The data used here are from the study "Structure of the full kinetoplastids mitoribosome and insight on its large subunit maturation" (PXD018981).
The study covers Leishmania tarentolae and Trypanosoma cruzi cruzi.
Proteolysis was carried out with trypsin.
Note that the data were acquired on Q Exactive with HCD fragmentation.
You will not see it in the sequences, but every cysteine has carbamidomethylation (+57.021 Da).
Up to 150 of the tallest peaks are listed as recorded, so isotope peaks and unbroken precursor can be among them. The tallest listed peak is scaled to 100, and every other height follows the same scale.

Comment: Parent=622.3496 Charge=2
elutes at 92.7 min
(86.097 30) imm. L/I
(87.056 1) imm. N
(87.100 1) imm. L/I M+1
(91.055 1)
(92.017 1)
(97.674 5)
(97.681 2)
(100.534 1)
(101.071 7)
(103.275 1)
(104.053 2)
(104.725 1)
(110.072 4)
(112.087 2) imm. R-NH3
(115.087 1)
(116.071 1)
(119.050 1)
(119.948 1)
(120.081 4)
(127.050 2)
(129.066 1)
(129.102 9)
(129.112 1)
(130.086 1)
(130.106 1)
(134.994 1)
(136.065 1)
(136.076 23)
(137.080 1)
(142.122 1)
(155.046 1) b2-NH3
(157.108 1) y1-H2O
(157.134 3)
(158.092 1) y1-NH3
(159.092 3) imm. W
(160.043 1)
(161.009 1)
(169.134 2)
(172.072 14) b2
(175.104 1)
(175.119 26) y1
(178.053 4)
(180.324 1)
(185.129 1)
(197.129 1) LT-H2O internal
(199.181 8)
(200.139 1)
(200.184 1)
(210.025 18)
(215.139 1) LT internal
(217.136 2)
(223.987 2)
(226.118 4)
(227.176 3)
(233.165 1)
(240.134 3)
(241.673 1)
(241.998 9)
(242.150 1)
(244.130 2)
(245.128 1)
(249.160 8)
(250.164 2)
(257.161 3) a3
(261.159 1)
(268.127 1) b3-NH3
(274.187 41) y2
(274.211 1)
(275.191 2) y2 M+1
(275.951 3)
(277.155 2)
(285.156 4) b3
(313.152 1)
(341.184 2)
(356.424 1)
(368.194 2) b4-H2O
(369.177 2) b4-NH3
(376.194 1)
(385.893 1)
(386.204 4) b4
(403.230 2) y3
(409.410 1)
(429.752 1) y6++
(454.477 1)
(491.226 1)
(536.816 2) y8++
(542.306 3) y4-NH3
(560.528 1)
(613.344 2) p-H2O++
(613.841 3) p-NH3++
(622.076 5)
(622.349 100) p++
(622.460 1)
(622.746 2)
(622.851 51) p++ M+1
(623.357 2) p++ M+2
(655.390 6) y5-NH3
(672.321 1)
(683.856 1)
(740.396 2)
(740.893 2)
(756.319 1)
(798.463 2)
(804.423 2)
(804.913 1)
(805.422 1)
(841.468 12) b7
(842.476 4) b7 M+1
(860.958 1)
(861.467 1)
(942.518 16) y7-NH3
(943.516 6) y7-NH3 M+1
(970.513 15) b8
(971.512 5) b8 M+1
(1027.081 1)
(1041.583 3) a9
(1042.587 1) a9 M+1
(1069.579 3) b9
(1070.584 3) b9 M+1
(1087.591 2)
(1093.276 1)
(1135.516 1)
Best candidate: GNLTWLREVR 99%
Mods: none | Formula: C55H90N18O15 | Matched intensity: 66% | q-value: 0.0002 | Source protein: Uncharacterized protein (LtaPh_3662100, A0A640KXH3) | Protein positions: 283-292 | Species: Leishmania tarentolae | Residues whose order the peaks leave open: G1-N2, W5-R7